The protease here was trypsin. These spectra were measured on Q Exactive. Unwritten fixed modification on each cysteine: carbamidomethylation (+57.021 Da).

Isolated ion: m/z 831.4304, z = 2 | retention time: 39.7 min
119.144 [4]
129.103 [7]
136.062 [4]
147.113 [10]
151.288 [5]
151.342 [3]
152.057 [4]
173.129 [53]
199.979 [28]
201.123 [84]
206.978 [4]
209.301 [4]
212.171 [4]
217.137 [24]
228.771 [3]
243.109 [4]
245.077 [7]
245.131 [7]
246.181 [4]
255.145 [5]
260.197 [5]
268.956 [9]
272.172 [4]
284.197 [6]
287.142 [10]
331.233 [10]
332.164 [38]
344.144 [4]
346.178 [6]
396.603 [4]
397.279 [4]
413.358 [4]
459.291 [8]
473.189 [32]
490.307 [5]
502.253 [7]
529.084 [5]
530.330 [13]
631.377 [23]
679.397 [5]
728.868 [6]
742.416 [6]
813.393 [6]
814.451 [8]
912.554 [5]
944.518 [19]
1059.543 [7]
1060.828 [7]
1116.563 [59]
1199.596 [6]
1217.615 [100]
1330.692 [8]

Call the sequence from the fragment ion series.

The precursor is at m/z 831.4304, its charge is 2+, and its neutral mass is 1660.846 Da.

Here is the y series, read from the C-terminus and starting from water plus a proton (19.018):
y1 147.113: +128.095 = K
y2 260.197: +113.084 = L/I
y3 331.233: +71.036 = A
y4 459.291: +128.058 = Q
y5 530.330: +71.039 = A
y6 631.377: +101.047 = T
y(n) 944.518: +313.141 = a gap (residues unknown)
y(n) 1059.543: +115.025 = D
y(n) 1116.563: +57.020 = G
y(n) 1217.615: +101.052 = T
y(n) 1330.692: +113.077 = L/I
From the end of the y ladder to the whole peptide (MH+): 331.16 = a gap (residues unknown)

b series (read from the N-terminus; start 1.007, a proton):
b2 201.123: +200.116 = a gap consistent with L/I + S, or T + V
b3 332.164: +131.041 = M

Putting the steps together: <200.116>MLTGD<313.141>TAQALK. This is not a full sequence. I and L are not distinguished.

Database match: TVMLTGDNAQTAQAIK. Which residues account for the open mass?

The gap of 200.116 is TV, calculated 200.116.
The gap of 313.141 is NAQ, calculated 313.139.
Its calculated mass is 1660.845 Da, and the precursor gives 1660.846.

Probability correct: 0.99
Explained peaks: y1-H2O = 129.10 | y1 = 147.11 | a2 = 173.13 | b2 = 201.12 | internal ML-CO = 217.14 | internal ML = 245.13 | y2 = 260.20 | y3 = 331.23 | b3 = 332.16 | internal MLT = 346.18 | y4 = 459.29 | y5 = 530.33 | y6 = 631.38 | y7-NH3 = 742.42 | y9 = 944.52 | y10 = 1059.54 | y11 = 1116.56 | y12-H2O = 1199.60 | y12 = 1217.62 | y13 = 1330.69